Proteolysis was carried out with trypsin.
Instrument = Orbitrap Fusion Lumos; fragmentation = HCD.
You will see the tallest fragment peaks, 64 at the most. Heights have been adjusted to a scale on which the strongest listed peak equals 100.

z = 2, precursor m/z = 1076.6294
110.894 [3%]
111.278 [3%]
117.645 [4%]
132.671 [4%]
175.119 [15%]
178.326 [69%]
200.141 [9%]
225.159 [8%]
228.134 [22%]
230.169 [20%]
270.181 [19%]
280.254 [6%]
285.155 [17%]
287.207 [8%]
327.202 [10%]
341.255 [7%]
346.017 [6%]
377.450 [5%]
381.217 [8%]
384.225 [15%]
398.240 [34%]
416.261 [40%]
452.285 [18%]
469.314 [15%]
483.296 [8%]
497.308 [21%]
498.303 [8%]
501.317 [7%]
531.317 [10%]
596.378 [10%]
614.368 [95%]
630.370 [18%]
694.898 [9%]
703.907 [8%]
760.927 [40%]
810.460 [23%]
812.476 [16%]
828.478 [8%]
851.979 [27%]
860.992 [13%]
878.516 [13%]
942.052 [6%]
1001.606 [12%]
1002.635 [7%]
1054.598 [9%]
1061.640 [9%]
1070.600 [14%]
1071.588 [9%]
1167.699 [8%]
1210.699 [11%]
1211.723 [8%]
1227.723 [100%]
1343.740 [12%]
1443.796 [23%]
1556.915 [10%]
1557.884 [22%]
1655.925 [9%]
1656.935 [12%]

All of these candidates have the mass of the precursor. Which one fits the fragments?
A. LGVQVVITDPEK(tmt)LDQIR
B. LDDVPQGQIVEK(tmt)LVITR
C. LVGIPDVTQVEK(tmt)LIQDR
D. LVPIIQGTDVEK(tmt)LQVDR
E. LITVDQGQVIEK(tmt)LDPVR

A fits best.

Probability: 0.99
Fragment assignments: y1 = 175.119, int(VQ-CO) = 200.141, int(VQ) = 228.134, cleaved tag = 230.169, b3 = 270.181, int(GVQ) = 285.155, int(VQV) = 327.202, b4-NH3 = 381.217, int(GVQV) = 384.225, b4 = 398.240, y3 = 416.261, a5 = 469.314, b5 = 497.308, b6 = 596.378, y8++ = 614.368, int(PEK(tmt)LD) = 812.476, y12++ = 828.478, y14++ = 942.052, y8-NH3 = 1210.699, y8 = 1227.723, y10 = 1443.796